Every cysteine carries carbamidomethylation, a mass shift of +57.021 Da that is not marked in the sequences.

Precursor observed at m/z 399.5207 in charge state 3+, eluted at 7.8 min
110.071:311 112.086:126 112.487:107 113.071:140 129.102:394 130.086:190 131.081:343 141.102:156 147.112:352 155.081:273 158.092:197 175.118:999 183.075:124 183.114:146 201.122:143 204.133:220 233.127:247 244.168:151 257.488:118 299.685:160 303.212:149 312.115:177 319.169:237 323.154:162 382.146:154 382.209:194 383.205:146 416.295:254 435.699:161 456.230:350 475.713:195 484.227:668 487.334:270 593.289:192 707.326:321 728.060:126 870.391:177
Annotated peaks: y1 (175.118) | y8 2+ (484.227) | y4 (456.230) | a2 (131.081) | y6 (707.326) | imm H (110.071) | y3 (319.169) | y1-NH3 (158.092) | y8-NH3 2+ (475.713) | y5 (593.289) | y7 (870.391) | y8 3+ (323.154) | y7 2+ (435.699) | imm R-NH3 (112.086)
What it could be:
1. ASAPYNHHGSR, probability 0.99
Mods: none
Theoretical neutral mass: 1195.5483 Da
Explained intensity: 50%
Bonds covered: 7 of 10
From protein: Cleavage and polyadenylation specificity factor subunit 7 (CPSF7, Q8N684)
Precursor neutral mass: 1195.540 Da

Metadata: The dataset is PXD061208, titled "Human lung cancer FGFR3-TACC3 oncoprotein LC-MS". The sample under study is from Homo sapiens. Sample conditions: strain: A549; material: cell lysate immunoprecipitate; extract: anti-FLAG immunoprecipitation. Protein digestion was performed with trypsin. Run on Orbitrap Exploris 480, fragmented with HCD.